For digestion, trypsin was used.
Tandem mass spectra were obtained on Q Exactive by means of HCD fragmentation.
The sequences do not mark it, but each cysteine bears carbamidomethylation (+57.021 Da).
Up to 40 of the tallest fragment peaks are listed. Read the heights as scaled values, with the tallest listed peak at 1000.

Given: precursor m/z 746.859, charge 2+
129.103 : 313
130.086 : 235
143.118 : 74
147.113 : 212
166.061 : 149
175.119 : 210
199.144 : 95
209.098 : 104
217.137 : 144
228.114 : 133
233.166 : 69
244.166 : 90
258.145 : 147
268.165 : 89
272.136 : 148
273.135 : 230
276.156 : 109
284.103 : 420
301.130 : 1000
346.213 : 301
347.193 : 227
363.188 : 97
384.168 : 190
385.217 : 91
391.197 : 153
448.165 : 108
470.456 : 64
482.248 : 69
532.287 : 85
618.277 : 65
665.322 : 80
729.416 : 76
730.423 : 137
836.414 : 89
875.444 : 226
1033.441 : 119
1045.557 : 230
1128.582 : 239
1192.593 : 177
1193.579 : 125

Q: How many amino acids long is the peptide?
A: It has 13 residues.

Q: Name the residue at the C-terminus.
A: Lysine, K.

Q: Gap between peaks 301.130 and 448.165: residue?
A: Gap 147.035: methionine (M) with oxidation, residue mass 147.035.

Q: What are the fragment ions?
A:
147.113  y(1) +K
276.156  y(2) +E
347.193  y(3) +A
875.444  y(8)
1045.557  y(10) +GI
1192.593  y(11) +M(ox)
665.322  y(12)^2 +H
301.130  b(2) +YH
448.165  b(3) +M(ox)
618.277  b(5) +GI
1033.441  b(9)
129.103  y(1)-H2O
130.086  y(1)-NH3
258.145  y(2)-H2O
384.168  b(3)-CH4SO
273.135  a(2)

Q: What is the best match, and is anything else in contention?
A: YHM(ox)GITAENIAEK
Posterior probability: 99%